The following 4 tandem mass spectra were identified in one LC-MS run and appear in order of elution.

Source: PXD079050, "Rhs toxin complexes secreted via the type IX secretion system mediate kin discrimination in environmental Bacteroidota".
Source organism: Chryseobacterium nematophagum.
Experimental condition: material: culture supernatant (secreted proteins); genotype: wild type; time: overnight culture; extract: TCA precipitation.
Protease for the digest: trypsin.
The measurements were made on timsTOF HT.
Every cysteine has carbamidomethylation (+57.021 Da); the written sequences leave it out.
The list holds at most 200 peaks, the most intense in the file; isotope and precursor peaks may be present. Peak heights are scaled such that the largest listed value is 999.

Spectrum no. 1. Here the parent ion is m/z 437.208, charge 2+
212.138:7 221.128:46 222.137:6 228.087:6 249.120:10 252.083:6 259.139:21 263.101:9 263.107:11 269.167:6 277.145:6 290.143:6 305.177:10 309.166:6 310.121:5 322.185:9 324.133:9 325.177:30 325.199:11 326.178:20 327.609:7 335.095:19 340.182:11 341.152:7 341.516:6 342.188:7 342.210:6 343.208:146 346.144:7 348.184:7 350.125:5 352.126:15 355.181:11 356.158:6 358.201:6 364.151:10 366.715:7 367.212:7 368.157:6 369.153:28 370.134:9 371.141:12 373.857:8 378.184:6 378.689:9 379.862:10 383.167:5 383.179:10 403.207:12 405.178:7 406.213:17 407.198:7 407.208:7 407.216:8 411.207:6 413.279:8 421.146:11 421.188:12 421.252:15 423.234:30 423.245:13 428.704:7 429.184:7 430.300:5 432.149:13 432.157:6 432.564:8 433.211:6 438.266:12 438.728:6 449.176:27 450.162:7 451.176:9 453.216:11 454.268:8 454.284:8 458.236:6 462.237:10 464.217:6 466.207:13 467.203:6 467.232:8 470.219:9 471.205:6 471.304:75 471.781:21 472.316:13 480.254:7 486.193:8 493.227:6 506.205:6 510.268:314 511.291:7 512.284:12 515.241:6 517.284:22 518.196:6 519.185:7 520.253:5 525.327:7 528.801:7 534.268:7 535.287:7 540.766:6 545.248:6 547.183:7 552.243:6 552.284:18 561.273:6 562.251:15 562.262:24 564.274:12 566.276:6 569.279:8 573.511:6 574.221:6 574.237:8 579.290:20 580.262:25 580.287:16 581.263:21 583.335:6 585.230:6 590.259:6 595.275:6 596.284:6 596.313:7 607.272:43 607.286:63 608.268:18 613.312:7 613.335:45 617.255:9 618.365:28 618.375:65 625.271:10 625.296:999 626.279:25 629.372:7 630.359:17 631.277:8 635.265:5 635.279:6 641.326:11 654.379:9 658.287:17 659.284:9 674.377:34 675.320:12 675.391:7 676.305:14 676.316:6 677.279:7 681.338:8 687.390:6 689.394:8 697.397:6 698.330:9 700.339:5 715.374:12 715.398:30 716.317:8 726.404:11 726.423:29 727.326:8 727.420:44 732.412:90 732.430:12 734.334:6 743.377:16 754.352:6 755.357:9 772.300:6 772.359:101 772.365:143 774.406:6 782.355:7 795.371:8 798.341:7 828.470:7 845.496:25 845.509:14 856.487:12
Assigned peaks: 423.234 -> y_3 +FTR, 510.268 -> y_4 +S, 625.296 -> y_5 +D, 772.365 -> y_6 +F, 249.120 -> b_2 +TF, 364.151 -> b_3 +D, 451.176 -> b_4 +S, 259.139 -> y_2-NH3, 406.213 -> y_3-NH3, 607.286 -> y_5-H2O, 754.352 -> y_6-H2O, 346.144 -> b_3-H2O, 221.128 -> a_2, 263.101 -> FD internal, 407.216 -> y_3-NH3 isotope
Proposed peptide: TFDSFTR (confidence 95%)

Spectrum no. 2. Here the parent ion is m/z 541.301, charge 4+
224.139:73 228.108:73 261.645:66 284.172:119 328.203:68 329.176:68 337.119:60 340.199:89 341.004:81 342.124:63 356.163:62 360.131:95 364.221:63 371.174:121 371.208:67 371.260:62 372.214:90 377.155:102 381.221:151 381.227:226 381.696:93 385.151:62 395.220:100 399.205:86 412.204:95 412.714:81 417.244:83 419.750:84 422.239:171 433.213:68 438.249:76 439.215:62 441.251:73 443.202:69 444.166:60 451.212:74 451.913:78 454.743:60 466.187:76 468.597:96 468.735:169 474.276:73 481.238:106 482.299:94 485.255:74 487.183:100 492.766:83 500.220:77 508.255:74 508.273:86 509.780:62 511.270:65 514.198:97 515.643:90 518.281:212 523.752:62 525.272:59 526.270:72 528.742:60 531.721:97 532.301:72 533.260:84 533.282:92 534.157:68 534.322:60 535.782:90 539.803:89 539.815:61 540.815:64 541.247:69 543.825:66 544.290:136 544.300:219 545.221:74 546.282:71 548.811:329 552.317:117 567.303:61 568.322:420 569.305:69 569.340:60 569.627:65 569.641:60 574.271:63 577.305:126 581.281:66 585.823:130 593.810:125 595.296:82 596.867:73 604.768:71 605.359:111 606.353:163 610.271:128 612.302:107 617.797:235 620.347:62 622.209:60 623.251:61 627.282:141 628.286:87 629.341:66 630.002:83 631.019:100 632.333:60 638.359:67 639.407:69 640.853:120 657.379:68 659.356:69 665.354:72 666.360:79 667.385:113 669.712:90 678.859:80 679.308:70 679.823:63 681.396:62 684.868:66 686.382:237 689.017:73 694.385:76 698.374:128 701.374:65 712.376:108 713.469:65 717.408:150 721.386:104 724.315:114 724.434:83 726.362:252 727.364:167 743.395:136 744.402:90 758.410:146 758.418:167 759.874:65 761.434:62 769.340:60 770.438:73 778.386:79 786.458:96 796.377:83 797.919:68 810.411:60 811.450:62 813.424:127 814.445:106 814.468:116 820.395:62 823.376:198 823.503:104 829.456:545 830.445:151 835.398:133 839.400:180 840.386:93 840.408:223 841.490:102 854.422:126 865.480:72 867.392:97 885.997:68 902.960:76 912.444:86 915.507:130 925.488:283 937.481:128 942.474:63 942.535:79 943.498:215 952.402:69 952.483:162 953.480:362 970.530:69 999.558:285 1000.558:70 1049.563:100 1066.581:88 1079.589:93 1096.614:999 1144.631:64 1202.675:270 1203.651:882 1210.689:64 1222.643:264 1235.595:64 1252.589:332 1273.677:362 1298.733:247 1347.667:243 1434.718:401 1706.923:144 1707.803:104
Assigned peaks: 284.172 -> y_2 +HK, 381.227 -> y_3 +P, 544.290 -> y_4 +Y, 657.379 -> y_5 +L, 758.418 -> y_6 +T, 829.456 -> y_7 +A, 942.535 -> y_8 +I, 999.558 -> y_9 +G, 1096.614 -> y_10 +P, 548.811 -> y_10++, 605.359 -> y_11++ +I, 726.362 -> b_6, 840.408 -> b_7 +N, 953.480 -> b_8 +L, 1066.581 -> b_9 +I, 811.450 -> y_7-H2O, 1079.589 -> y_10-NH3, 595.296 -> b_5-NH3, 823.376 -> b_7-NH3, 468.735 -> b_8-NH3++, 1049.563 -> b_9-NH3, 525.272 -> b_9-NH3++, 694.385 -> b_13-NH3++, 698.374 -> a_6, 511.270 -> LYPH internal, 727.364 -> b_6 isotope, 1000.558 -> y_9 isotope
Proposed peptide: VNRQNNNLIPGIATLYPHK (confidence 99%)

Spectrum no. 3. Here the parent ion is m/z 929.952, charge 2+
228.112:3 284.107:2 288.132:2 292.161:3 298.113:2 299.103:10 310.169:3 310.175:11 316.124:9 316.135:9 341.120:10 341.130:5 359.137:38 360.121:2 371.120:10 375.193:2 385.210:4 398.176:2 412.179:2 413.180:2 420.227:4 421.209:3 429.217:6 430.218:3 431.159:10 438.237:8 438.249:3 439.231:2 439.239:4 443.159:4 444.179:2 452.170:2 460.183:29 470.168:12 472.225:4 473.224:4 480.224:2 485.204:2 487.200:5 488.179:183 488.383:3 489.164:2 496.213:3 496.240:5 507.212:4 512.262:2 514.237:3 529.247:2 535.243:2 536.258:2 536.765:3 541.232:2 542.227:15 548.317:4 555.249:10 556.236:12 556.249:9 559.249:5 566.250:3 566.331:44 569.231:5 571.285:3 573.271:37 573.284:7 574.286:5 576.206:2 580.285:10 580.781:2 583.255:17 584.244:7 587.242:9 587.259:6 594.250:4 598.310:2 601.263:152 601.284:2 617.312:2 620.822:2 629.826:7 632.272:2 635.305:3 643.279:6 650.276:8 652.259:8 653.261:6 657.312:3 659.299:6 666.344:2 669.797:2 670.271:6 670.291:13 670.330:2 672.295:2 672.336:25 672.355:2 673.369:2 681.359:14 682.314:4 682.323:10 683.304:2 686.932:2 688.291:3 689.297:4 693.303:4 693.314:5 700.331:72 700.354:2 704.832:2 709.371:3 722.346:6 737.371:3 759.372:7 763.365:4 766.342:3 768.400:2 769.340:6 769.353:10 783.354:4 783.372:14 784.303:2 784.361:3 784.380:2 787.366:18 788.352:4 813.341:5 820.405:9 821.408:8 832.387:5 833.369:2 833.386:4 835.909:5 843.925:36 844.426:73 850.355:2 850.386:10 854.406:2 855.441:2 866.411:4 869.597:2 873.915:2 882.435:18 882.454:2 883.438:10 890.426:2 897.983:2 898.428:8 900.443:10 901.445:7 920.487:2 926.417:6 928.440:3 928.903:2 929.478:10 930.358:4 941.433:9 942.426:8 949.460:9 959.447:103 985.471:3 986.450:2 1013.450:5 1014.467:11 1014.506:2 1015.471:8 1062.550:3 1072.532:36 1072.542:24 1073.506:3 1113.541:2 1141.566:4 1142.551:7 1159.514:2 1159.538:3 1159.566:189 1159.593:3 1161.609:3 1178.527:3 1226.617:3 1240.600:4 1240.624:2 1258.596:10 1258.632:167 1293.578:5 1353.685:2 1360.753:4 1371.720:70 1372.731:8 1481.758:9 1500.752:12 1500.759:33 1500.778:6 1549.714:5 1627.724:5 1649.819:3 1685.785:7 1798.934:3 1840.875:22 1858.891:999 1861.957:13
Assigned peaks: 310.175 -> y_2 +YK, 438.237 -> y_3 +Q, 566.331 -> y_4 +K, 681.359 -> y_5 +D, 844.426 -> y_6 +Y, 959.447 -> y_7 +D, 480.224 -> y_7++, 1072.532 -> y_8 +I, 536.765 -> y_8++, 1159.566 -> y_9 +S, 580.285 -> y_9++, 1258.632 -> y_10 +V, 629.826 -> y_10++, 1371.720 -> y_11 +I, 1500.759 -> y_12 +E, 843.925 -> y_13++ +W, 359.137 -> b_3 +GDW, 488.179 -> b_4 +E, 601.263 -> b_5 +I, 700.331 -> b_6 +V, 787.366 -> b_7 +S, 900.443 -> b_8 +I, 1178.527 -> b_10 +DY, 1293.578 -> b_11 +D, 1549.714 -> b_13 +KQ, 420.227 -> y_3-H2O, 421.209 -> y_3-NH3, 548.317 -> y_4-H2O, 941.433 -> y_7-H2O, 1141.566 -> y_9-H2O, 1142.551 -> y_9-NH3, 571.285 -> y_9-H2O++, 1240.624 -> y_10-H2O, 620.822 -> y_10-H2O++, 341.130 -> b_3-H2O, 470.168 -> b_4-H2O, 583.255 -> b_5-H2O, 682.323 -> b_6-H2O, 769.353 -> b_7-H2O, 882.435 -> b_8-H2O, 460.183 -> a_4, 573.271 -> a_5, 672.336 -> a_6, 759.372 -> a_7, 1858.891 -> precursor, 429.217 -> WEI internal, 431.159 -> DWE internal, 507.212 -> IDYD internal, 430.218 -> WEI internal isotope, 439.239 -> y_3 isotope, 580.781 -> y_9++ isotope, 883.438 -> b_8-H2O isotope, 901.445 -> b_8 isotope, 1372.731 -> y_11 isotope
Proposed peptide: GDWEIVSIDYDKQYK (confidence 99%)

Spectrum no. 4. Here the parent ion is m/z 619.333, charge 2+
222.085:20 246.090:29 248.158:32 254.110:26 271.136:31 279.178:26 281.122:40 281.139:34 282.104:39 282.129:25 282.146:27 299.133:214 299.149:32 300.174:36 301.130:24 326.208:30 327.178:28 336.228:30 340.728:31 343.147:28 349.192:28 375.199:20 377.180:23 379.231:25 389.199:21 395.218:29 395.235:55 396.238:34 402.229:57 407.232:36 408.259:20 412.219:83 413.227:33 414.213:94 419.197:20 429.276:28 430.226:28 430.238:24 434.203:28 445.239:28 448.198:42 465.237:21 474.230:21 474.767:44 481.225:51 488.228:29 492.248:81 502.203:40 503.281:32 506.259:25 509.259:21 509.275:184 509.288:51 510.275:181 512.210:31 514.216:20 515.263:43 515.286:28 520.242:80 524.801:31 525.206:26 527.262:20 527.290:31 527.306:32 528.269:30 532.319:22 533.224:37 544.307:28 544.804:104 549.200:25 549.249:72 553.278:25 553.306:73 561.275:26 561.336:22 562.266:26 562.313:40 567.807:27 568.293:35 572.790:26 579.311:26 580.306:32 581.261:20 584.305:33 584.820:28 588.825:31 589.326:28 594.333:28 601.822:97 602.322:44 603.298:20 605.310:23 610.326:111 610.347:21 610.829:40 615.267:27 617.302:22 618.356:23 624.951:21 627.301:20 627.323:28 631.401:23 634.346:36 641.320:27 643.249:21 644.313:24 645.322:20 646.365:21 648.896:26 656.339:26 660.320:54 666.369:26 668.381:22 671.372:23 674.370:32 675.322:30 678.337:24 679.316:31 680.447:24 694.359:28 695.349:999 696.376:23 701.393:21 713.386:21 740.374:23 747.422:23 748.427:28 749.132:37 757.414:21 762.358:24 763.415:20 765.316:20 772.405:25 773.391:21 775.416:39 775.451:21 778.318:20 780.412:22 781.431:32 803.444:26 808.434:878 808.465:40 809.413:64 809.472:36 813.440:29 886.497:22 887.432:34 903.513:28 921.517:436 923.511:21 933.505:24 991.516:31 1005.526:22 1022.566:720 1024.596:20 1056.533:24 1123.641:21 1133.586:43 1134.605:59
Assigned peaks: 248.158 -> y_2 +TK, 395.235 -> y_3 +F, 509.275 -> y_4 +N, 695.349 -> y_5 +W, 808.434 -> y_6 +L, 921.517 -> y_7 +I, 1022.566 -> y_8 +T, 562.313 -> y_9++ +T, 430.226 -> b_4, 492.248 -> y_4-NH3, 678.337 -> y_5-NH3, 903.513 -> y_7-H2O, 1005.526 -> y_8-NH3, 503.281 -> y_8-NH3++, 553.306 -> y_9-H2O++, 299.133 -> b_3-H2O, 412.219 -> b_4-H2O, 610.326 -> precursor-H2O++, 301.130 -> WN internal, 414.213 -> LWN internal, 448.198 -> WNF internal, 549.249 -> WNFT internal, 610.829 -> precursor-H2O++ isotope
Proposed peptide: NTTILWNFTK (confidence 99%)